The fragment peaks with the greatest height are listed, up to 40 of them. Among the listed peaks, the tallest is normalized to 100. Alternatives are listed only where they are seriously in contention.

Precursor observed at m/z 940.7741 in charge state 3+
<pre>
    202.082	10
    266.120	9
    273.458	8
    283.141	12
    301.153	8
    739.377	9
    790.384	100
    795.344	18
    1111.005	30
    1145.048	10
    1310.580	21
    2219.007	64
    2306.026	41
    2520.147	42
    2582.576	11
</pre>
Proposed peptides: {"NSVTLSPGTLGLSDKDYYN(deam)SDDKDSK": "unlikely, 30%"}
Interpreted peaks:
* 2219.007 = y20
* 2520.147 = y23
* 2306.026 = y21
* 283.141 = b3-H2O
* 202.082 = b2
* 301.153 = b3

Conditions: The sample comes from Flavobacterium johnsoniae. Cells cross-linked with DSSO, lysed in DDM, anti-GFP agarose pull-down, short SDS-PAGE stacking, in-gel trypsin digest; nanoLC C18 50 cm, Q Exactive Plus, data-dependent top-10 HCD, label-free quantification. Sample details: strain: CJ1827 (streptomycin-resistant derivative of ATCC 17061); material: cell lysate; medium: Casitone Yeast Extract (CYE); extract: anti-GFP co-immunoprecipitation after DSSO cross-linking. The peptides result from digestion with trypsin. What were the spectra measured on? Q Exactive Plus. These are deconvoluted peaks, so an ion of higher charge, the precursor included, can appear at its 1+ m/z.